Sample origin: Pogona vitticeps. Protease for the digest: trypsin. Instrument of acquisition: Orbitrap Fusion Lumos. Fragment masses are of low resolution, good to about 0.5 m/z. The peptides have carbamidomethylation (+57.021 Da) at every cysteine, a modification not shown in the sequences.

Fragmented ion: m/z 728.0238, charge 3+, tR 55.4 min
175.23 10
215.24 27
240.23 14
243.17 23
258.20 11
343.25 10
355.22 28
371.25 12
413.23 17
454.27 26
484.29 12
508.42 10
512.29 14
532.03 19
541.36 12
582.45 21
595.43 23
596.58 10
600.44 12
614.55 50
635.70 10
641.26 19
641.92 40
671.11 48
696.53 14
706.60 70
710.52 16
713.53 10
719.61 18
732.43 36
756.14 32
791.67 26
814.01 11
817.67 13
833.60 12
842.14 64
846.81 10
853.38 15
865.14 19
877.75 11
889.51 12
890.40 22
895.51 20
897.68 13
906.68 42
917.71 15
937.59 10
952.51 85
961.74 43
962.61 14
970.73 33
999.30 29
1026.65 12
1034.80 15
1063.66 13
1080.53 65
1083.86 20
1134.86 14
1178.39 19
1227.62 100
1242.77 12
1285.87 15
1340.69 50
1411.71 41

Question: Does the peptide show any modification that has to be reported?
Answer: No.

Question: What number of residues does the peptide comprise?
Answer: 19 residues.

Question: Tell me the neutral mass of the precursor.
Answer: With 1.00728 as the proton mass, (m/z − 1.00728) × 3 = 2181.050 Da.

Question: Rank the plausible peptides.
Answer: IEQEGDVALFQGYHSYAVR
How sure: high

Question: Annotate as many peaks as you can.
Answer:
175.23  y1
215.24  a2
243.17  b2
343.25  a3
371.25  b3
508.42  y4
595.43  y5
596.58  y5 M+1
614.55  y10^2+
671.11  y11^2+
706.60  y12^2+
732.43  y6
756.14  y13^2+
842.14  y15^2+
895.51  y7
906.68  y16^2+
952.51  y8
970.73  y17^2+
1080.53  y9
1227.62  y10
1340.69  y11
1411.71  y12